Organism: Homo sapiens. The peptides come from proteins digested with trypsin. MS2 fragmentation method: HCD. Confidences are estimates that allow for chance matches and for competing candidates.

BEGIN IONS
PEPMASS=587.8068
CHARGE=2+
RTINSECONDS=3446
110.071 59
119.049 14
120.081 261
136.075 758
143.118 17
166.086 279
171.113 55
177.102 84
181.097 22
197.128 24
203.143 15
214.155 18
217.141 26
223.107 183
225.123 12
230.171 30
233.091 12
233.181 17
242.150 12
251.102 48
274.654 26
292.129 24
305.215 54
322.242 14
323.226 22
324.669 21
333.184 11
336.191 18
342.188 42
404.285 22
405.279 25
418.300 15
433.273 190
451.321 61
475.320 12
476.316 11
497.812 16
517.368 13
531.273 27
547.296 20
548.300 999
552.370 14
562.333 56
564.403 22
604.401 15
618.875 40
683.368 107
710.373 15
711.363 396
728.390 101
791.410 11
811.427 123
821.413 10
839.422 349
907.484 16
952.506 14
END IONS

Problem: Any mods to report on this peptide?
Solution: Yes, this peptide has a TMTpro tag on the N-terminus.

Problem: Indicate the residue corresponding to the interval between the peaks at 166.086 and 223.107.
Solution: The distance between the peaks is 57.021, which fits the residue mass of glycine (G), 57.021.

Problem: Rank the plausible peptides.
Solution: [TMTpro]-QDYQLGF
Confidence: near certain

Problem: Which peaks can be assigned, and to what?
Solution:
  120.08 immonium F
  136.08 immonium Y
  143.12 LG-CO internal
  166.09 y1
  171.11 LG internal
  214.16 QL-CO internal
  223.11 y2
  242.15 QL internal
  292.13 YQ internal
  305.22 intact tag
  336.19 y3
  405.28 a1
  433.27 b1
  531.27 b2-NH3
  548.30 b2
  683.37 a3
  711.36 b3
  811.43 a4
  821.41 b4-H2O
  839.42 b4
  952.51 b5

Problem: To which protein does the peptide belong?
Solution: Aminoacyl tRNA synthase complex-interacting multifunctional protein 2 (AIMP2, Q13155), residues 179 to 185.